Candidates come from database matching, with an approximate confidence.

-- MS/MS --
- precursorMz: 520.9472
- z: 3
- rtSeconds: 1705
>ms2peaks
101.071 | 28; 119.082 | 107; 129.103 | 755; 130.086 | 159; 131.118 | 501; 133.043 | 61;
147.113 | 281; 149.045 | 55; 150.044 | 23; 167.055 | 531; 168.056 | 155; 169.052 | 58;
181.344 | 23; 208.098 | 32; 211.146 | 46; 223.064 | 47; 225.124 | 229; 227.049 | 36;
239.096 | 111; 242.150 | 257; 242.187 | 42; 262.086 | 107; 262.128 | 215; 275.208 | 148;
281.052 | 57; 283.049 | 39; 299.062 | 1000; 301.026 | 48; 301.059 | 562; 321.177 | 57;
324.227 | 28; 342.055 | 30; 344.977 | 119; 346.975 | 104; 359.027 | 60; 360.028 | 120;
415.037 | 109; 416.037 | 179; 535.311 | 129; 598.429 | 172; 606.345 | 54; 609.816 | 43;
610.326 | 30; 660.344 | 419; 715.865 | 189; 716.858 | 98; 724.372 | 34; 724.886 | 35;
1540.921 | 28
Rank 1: LQTC(cam)C(cam)DK(cam)PLLKK
Reliability: tentative, 55%
Close rivals: LQTC(cam)C(cam)D(cam)KPLLKK (doubtful, 15%)
The site of the modification is ambiguous.
Fragment matches, assuming the first: immonium Q 101.071, y1-H2O 129.103, y1-NH3 130.086, immonium C(cam) 133.043, y1 147.113, b2-NH3 225.124, b2 242.150, y2 275.208, internal-PLL 324.227, y5 598.429, y9++ 609.816, y10++ 660.344, y11-NH3++ 715.865, y11++ 724.372

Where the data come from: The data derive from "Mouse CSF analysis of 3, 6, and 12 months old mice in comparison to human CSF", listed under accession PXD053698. Species listed for the study: Homo sapiens and Mus musculus. Recorded for this sample: material: cerebrospinal fluid. For digestion, trypsin was used. Acquired on Q Exactive with HCD.